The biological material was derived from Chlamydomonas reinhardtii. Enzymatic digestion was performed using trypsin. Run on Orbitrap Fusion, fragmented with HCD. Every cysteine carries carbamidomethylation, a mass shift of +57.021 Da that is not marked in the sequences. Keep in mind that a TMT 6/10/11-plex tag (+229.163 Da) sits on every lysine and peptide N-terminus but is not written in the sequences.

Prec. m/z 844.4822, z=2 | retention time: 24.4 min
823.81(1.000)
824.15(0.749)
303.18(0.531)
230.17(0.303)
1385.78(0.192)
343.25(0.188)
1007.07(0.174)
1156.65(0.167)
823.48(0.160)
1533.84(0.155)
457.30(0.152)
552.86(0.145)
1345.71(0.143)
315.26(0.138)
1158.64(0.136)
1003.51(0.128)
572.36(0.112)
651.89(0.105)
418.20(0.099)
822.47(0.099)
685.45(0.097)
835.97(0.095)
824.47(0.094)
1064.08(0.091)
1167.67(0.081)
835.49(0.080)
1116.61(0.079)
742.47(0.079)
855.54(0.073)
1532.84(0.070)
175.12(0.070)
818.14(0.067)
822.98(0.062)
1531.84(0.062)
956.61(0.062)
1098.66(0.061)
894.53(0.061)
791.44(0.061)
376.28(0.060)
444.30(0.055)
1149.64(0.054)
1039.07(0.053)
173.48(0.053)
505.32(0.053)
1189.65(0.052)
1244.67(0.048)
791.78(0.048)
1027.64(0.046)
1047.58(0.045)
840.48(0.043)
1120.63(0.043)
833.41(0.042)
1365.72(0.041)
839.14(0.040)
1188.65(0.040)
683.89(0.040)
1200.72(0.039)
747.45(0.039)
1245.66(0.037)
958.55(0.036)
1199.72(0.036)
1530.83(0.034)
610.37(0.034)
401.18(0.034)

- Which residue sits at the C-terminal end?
  That is arginine (R).

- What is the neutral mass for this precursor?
  Subtract 1.00728 from the m/z and multiply the result by 2: 1686.950 Da.

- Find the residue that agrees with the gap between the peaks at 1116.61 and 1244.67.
  Peak-to-peak difference 128.06; matches glutamine (Q), residue mass 128.06.

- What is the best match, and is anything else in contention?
  LTQLGLTAATAN[Deamidated]GAR - very strong, 99%

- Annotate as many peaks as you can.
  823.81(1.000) unknown
824.15(0.749) unknown
303.18(0.531) y3
230.17(0.303) cleaved tag
1385.78(0.192) b12
343.25(0.188) b1
1007.07(0.174) unknown
1156.65(0.167) unknown
823.48(0.160) unknown
1533.84(0.155) unknown
457.30(0.152) unknown
552.86(0.145) unknown
1345.71(0.143) y14
315.26(0.138) a1
1158.64(0.136) unknown
1003.51(0.128) y11
572.36(0.112) b3
651.89(0.105) unknown
418.20(0.099) y4
822.47(0.099) unknown
685.45(0.097) b4
835.97(0.095) prec-NH3(2+)
824.47(0.094) unknown
1064.08(0.091) unknown
1167.67(0.081) unknown
835.49(0.080) prec-H2O(2+)
1116.61(0.079) y12
742.47(0.079) b5
855.54(0.073) b6
1532.84(0.070) unknown
175.12(0.070) y1
818.14(0.067) unknown
822.98(0.062) unknown
1531.84(0.062) unknown
956.61(0.062) b7
1098.66(0.061) b9
894.53(0.061) unknown
791.44(0.061) unknown
376.28(0.060) unknown
444.30(0.055) b2
1149.64(0.054) unknown
1039.07(0.053) unknown
173.48(0.053) unknown
505.32(0.053) unknown
1189.65(0.052) unknown
1244.67(0.048) y13
791.78(0.048) unknown
1027.64(0.046) b8
1047.58(0.045) unknown
840.48(0.043) unknown
1120.63(0.043) unknown
833.41(0.042) y9
1365.72(0.041) unknown
839.14(0.040) unknown
1188.65(0.040) unknown
683.89(0.040) unknown
1200.72(0.039) b10 iso1
747.45(0.039) unknown
1245.66(0.037) unknown
958.55(0.036) unknown
1199.72(0.036) b10
1530.83(0.034) unknown
610.37(0.034) unknown
401.18(0.034) y4-NH3

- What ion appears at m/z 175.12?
  mz=175.12; ion=y1; description=the last residue (R), charge 1+

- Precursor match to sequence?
  Computed m/z 844.4806, giving +1.8 ppm error.

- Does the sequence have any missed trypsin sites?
  No.